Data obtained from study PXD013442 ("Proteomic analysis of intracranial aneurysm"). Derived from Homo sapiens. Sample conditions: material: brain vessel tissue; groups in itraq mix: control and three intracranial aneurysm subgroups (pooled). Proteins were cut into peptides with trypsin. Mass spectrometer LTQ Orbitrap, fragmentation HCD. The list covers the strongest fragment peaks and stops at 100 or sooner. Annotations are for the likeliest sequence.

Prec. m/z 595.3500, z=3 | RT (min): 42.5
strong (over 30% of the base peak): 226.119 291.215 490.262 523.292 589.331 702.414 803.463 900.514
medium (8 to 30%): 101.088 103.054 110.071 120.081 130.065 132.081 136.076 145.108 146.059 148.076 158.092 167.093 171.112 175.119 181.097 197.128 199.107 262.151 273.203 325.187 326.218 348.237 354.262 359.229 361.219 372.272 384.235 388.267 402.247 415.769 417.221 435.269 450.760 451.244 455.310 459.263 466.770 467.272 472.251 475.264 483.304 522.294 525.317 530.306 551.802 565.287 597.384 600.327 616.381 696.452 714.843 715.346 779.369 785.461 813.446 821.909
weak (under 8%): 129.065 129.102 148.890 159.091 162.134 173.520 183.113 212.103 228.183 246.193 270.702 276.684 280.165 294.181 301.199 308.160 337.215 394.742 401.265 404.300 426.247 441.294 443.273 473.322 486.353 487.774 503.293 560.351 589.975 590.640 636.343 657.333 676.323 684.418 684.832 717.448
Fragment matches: 145.108 whole tag; 158.092 y1-NH3; 175.119 y1; 262.151 y2; 325.187 internal VPQ; 354.262 b2-H2O; 361.219 y3; 372.272 b2; 450.760 y8++; 472.251 y4-H2O; 490.262 y4; 589.331 y5; 597.384 b4; 696.452 b5; 702.414 y6; 803.463 y7; 900.514 y8
First choice: K(+144.10)VPQVSTPTLVEVSR (prob. 95%)
Molecular formula: C76[13C]3H138N21[15N]O24; Calculated monoisotopic mass: 1783.0325 Da; Error: -2.4 ppm; Intensity explained: 33%; Order not shown by the fragments: K1-V2, P3-Q4, S6-T7